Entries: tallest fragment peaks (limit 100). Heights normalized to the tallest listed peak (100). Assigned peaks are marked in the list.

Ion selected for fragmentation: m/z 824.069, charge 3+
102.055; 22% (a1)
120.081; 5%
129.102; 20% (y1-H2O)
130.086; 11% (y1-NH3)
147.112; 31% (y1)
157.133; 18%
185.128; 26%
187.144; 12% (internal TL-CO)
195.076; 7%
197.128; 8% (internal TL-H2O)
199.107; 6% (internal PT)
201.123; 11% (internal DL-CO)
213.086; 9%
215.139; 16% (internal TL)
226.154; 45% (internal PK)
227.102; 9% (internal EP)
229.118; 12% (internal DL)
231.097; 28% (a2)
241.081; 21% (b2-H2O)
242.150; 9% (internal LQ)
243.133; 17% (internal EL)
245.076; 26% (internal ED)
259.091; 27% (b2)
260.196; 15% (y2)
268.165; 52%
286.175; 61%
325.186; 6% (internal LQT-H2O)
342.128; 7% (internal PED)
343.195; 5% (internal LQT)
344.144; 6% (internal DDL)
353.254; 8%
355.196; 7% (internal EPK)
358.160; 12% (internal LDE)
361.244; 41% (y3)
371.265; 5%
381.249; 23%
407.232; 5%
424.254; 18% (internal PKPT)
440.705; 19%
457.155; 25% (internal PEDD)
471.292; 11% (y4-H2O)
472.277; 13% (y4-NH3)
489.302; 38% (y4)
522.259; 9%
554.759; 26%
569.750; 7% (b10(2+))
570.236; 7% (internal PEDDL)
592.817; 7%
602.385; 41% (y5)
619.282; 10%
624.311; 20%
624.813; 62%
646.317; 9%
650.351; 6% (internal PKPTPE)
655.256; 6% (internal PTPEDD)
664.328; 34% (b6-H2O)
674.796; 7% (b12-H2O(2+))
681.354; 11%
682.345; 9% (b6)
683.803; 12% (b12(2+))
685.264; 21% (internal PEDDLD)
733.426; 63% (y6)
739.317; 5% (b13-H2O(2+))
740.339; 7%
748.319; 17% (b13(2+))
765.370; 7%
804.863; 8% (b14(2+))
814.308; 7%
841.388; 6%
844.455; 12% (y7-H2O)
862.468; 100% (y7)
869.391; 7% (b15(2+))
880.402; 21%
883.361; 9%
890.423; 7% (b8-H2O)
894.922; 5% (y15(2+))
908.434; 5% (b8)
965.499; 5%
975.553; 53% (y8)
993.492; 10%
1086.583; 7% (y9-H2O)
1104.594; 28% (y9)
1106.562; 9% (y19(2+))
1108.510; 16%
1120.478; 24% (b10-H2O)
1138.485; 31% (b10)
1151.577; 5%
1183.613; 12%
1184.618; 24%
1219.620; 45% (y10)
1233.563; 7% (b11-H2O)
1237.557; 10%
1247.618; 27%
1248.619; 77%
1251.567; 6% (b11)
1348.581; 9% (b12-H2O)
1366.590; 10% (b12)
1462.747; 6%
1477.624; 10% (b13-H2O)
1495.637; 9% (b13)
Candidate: EEPKPTPEDDLDELEMLQTLK
ID confidence: firm, 99%
Modified residues: none
Intensity explained: 64%
Protein match: Uncharacterized protein (AXG93_1712s1150, A0A176VYW6)
Position in protein: 672-692
Precursor neutral mass: 2469.185 Da

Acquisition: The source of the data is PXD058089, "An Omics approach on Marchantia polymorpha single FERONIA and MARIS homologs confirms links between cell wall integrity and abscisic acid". Sample: Marchantia polymorpha. Conditions of this sample: run type: fraction series; material: thallus with rhizoids; pooled conditions: Tak-1, Tak-2, Mpfer-1, Mpmri-1; extract: strong cation exchange fractionation; fraction: SCX fraction 5. The digesting enzyme was trypsin. Instrument and fragmentation method: Q Exactive Plus, HCD.